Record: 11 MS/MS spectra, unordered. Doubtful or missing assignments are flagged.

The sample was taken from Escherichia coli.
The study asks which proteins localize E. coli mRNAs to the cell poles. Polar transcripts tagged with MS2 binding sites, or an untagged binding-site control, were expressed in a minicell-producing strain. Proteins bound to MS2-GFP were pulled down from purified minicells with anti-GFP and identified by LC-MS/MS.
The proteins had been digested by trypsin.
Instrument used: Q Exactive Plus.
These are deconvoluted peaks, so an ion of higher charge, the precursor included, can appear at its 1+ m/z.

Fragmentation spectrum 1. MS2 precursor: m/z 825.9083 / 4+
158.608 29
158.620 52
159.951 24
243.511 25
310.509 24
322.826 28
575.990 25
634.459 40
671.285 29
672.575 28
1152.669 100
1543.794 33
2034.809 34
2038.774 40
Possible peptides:
#1 EGVC(+57.02)GSDGLNMNGKNGLAC(+57.02)ITPISALNQPGKK (confidence 60%)
Identified fragments:
y11 1152.669

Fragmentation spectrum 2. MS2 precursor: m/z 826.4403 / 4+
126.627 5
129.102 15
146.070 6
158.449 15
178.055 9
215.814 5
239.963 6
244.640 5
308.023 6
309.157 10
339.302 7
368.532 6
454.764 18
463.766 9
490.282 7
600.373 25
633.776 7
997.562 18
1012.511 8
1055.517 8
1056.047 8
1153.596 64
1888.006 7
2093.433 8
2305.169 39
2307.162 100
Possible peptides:
#1 KLTSGLPQTAPVSENSNAVVIQYQDKPYVR (confidence 60%)
Identified fragments:
b9-H2O(2+) 454.764
b9(2+) 463.766
b10-H2O(2+) 490.282
b6 600.373
b10 997.562
y18(2+) 1055.517
y20(2+) 1153.596

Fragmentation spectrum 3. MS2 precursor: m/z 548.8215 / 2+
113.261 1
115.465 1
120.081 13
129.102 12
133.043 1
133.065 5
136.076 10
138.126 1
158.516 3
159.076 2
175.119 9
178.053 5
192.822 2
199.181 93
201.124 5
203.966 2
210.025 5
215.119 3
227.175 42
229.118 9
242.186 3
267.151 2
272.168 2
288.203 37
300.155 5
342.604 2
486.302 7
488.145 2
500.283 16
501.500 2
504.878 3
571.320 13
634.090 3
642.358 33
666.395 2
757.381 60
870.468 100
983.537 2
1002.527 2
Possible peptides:
#1 LILDAAPDLR (confidence 99%)
Taxon: Escherichia coli
Identified fragments:
y1 175.119
a2 199.181
LD-CO internal 201.124
b2 227.175
LD internal 229.118
y2 288.203
LDA internal 300.155
y4 500.283
y5 571.320
y6 642.358
y7 757.381
y8 870.468

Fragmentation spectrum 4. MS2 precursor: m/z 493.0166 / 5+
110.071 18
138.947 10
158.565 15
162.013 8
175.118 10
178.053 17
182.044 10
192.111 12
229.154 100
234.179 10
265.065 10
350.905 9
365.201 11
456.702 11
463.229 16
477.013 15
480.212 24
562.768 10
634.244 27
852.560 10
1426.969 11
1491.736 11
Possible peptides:
#1 M(+15.99)ELHC(+57.02)PQC(+57.02)QHVLDQDNGHAR (confidence 60%)
Identified fragments:
immonium H 110.071
y1 175.118
y3(2+) 192.111
y8(2+) 456.702
b4-CH4SO 463.229
y10(2+) 562.768

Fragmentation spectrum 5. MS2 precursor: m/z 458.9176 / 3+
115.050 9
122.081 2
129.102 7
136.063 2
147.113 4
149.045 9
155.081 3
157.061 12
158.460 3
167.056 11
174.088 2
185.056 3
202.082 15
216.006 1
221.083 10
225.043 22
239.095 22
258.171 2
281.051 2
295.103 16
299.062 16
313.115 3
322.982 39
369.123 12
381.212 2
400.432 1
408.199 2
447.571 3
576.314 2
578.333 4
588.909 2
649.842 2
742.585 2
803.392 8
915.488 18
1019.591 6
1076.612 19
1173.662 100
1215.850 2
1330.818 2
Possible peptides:
#1 SNPGPVKDKAAYK (confidence 90%)
Taxon: Escherichia coli
Identified fragments:
y1-H2O 129.102
y1 147.113
a2 174.088
b2-NH3 185.056
b2 202.082
y3 381.212
y11-H2O(2+) 578.333
y9 1019.591
y10 1076.612
y11 1173.662

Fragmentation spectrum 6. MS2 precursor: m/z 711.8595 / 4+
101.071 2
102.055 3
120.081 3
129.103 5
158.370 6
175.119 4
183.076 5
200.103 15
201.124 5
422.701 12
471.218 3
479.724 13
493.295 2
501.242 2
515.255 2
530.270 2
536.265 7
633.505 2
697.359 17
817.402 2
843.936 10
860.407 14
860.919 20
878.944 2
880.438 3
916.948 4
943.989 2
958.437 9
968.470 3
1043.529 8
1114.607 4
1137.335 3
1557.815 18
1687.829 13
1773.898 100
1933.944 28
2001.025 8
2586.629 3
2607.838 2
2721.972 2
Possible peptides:
#1 TNREPVM(+15.99)NLSESEVQEQLDNLVKR (confidence 90%)
Taxon: Escherichia coli
Identified fragments:
immonium Q 101.071
immonium E 102.055
y1 175.119
LS internal 201.124
b7(2+) 422.701
b8-NH3(2+) 471.218
b8(2+) 479.724
y8(2+) 493.295
b4 501.242
b9(2+) 536.265
b6 697.359
y14(2+) 843.936
y15-NH3(2+) 878.944
y16(2+) 943.989
b8 958.437
y9 1114.607
y13 1557.815
y15 1773.898
y17 2001.025

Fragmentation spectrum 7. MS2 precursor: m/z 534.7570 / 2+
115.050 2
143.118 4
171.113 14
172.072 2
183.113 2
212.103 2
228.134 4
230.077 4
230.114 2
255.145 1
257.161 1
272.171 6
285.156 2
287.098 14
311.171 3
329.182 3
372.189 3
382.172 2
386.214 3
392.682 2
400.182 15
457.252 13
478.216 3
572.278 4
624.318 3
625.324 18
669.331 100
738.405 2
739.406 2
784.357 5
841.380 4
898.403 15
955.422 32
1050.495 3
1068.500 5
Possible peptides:
#1 LGGGDPDANPR (confidence 99%)
Taxon: Escherichia coli
Identified fragments:
GG internal 115.050
a2 143.118
b2 171.113
GGG internal 172.072
NP internal 212.103
b3 228.134
GGD internal 230.077
y2-NH3 255.145
a4 257.161
y2 272.171
b4 285.156
GGGD internal 287.098
a5 372.189
b5-H2O 382.172
y3 386.214
y7(2+) 392.682
b5 400.182
y4 457.252
y10(2+) 478.216
y5 572.278
y6 669.331
y7 784.357
y8 841.380
y9 898.403
y10 955.422
precursor 1068.500

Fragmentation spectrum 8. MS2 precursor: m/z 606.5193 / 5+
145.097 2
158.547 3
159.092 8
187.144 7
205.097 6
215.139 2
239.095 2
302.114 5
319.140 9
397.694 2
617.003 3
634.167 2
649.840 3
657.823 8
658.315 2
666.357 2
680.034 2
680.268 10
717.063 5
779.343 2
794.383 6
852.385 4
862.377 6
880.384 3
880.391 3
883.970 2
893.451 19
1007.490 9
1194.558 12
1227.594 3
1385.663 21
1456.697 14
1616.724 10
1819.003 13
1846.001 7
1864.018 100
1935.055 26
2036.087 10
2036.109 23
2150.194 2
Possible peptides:
#1 M(+15.99)FQQEVTITAPNGLHTRPAAQFVKEAK (confidence 90%)
Taxon: Escherichia coli
Identified fragments:
TI-CO internal 187.144
TI internal 215.139
b5 680.268
y20(3+) 717.063
b6 779.343
a7 852.385
b7-H2O 862.377
b7 880.384
y16(2+) 883.970
y17-H2O 1846.001
y17 1864.018
y18 1935.055
y19 2036.109

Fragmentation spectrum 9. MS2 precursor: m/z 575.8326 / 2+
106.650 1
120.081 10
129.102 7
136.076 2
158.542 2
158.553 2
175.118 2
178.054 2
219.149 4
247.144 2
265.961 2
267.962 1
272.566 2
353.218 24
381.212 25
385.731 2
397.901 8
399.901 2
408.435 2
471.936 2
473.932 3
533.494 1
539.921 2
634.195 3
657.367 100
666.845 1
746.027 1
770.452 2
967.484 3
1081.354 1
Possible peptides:
#1 (-17.03)-QGVIIPTANVR (confidence 90%)
Taxon: Escherichia coli
Identified fragments:
y1 175.118
a4 353.218
b4 381.212
y7(2+) 385.731
y6 657.367
y7 770.452

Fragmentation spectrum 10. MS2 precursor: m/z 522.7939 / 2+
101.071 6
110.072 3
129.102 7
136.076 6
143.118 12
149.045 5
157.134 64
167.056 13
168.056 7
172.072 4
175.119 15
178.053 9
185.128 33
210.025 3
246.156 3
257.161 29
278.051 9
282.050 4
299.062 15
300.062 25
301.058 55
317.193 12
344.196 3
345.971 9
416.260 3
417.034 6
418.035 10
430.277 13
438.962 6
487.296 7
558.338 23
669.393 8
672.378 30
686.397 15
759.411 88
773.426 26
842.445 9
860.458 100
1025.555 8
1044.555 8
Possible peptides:
#1 ALSSQQLAAR (confidence 99%)
Taxon: Escherichia coli
Identified fragments:
immonium Q 101.071
a2 157.134
y1 175.119
b2 185.128
y2 246.156
y3 317.193
y4 430.277
y5 558.338
y6 686.397
y7 773.426
y8-H2O 842.445
y8 860.458

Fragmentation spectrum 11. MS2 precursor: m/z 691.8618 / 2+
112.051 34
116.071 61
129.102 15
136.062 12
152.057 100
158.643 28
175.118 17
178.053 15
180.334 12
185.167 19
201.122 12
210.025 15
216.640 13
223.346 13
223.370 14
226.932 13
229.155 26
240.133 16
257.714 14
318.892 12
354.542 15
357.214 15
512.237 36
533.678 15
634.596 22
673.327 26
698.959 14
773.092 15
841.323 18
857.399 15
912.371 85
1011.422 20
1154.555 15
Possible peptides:
#1 VEKEGADQPSILP (confidence 90%)
Taxon: Escherichia coli
Identified fragments:
y1 116.071
a2 201.122
y2 229.155
b3 357.214
b10-H2O(2+) 512.237
b8 857.399
b11 1154.555